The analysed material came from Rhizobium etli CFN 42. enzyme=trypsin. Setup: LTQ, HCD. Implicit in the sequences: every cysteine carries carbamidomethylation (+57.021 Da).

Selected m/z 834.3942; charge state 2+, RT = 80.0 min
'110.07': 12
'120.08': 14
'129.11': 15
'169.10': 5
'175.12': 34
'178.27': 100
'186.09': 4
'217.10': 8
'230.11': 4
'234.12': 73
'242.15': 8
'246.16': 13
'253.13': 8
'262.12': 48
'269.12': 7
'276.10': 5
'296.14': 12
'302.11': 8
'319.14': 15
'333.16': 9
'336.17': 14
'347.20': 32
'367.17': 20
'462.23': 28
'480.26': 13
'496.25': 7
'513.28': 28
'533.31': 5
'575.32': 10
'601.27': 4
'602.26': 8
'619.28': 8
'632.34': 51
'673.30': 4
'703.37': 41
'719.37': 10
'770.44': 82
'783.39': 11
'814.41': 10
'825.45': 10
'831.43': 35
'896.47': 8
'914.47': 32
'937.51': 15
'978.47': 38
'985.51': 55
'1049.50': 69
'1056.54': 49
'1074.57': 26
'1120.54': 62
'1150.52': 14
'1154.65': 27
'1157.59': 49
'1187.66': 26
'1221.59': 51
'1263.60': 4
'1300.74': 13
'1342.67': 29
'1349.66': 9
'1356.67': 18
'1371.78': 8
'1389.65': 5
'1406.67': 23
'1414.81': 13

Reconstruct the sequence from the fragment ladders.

With m/z 834.3942 and charge 2+, the precursor has a neutral mass of 1666.774 Da.

Reading from the C-terminal end, the y series starts at water plus a proton (19.018):
y1 175.12: +156.10 = R
y2 246.16: +71.04 = A
y3 347.20: +101.04 = T
y4 462.23: +115.03 = D
y5 575.32: +113.09 = L/I
y6 632.34: +57.02 = G
y7 703.37: +71.03 = A
y8 831.43: +128.06 = Q
y9 978.47: +147.04 = M(+15.99)
y10 1049.50: +71.03 = A
y11 1120.54: +71.04 = A
y12 1221.59: +101.05 = T
y13 1349.66: +128.07 = Q
y14 1406.67: +57.01 = G
How far from the last y ion to MH+? 261.11 = tentatively F + N, order unknown

b fragments, read from the N-terminus, starting with one proton (1.007):
b2 262.12: +261.11 = tentatively F + N, order unknown
b3 319.14: +57.02 = G
b 619.28: +300.14 = tentatively H + Y, or N + W, order unknown

These steps get as far as <261.11>GQTAAM[+15.9949]QAGLDTAR, leaving the gaps open. Leu and Ile weigh the same, so both are written L.

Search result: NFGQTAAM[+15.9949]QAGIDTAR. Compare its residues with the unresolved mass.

- NF: calculated 261.111, observed 261.11
Calculated mass 1666.773 Da; observed 1666.774 Da.

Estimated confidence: 99%
Annotation:
175.12,y1+
246.16,y2+
347.20,y3+
462.23,y4+
575.32,y5+
632.34,y6+
703.37,y7+
831.43,y8+
978.47,y9+
1049.50,y10+
1120.54,y11+
1221.59,y12+
1349.66,y13+
1406.67,y14+
262.12,b2+
319.14,b3+
619.28,b6+
814.41,y8-NH3+
914.47,y9-CH4SO+
985.51,y10-CH4SO+
1056.54,y11-CH4SO+
1157.59,y12-CH4SO+
1342.67,y14-CH4SO+
1389.65,y14-NH3+
302.11,b3-NH3+
601.27,b6-H2O+
602.26,b6-NH3+
673.30,b7-NH3+
234.12,a2+
186.09,int. GQ
230.11,int. QT
276.10,int. M[+15.9949]Q
333.16,int. FGQ
120.08,imm(F)
Another precursor seems to contribute: IGAAPDTFLGGGHQTAR/2 at m/z 834.93, with b3+ 242.15, y8+ 783.39, y9+ 896.47, y13+ 1356.67